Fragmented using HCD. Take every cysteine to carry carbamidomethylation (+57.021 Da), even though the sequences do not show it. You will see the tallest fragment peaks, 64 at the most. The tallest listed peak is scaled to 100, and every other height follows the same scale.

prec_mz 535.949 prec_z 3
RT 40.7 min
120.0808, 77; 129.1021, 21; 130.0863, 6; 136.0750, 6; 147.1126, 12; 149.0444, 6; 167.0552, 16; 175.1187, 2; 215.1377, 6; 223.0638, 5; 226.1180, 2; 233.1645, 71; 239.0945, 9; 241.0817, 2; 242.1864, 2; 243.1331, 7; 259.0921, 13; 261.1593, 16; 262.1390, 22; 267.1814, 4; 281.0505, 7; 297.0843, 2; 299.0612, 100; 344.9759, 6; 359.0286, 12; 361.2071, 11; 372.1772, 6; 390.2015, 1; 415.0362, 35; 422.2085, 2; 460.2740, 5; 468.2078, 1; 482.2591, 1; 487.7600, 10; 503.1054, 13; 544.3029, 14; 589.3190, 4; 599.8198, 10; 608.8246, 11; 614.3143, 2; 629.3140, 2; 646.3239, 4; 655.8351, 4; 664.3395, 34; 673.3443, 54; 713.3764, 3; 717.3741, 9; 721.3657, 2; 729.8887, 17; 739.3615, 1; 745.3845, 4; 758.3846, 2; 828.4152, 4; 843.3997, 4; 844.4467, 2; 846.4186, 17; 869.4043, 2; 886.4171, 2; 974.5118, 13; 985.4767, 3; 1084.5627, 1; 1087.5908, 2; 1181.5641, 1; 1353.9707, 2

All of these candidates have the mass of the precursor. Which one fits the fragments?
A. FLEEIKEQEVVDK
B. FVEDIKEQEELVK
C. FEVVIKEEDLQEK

It is A, FLEEIKEQEVVDK.

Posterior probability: 99%
Peak labels: {"y_1": 147.1126, "y_2": 262.1390, "y_3": 361.2071, "y_4": 460.2740, "y_5": 589.3190, "y_6": 717.3741, "y_7": 846.4186, "y_8": 974.5118, "y_8++": 487.7600, "y_9": 1087.5908, "y_9++": 544.3029, "y_10++": 608.8246, "y_11++": 673.3443, "y_12++": 729.8887, "b_2": 261.1593, "b_3": 390.2015, "y_1-H2O": 129.1021, "y_1-NH3": 130.0863, "y_7-H2O": 828.4152, "y_10-H2O++": 599.8198, "b_5-H2O": 614.3143, "b_11-NH3++": 664.3395, "b_12-H2O++": 721.3657, "a_2": 233.1645, "LE-CO internal": 215.1377, "EE-H2O internal": 241.0817, "IK internal": 242.1864, "LE internal": 243.1331, "EE internal": 259.0921, "LEE internal": 372.1772, "imm. F": 120.0808}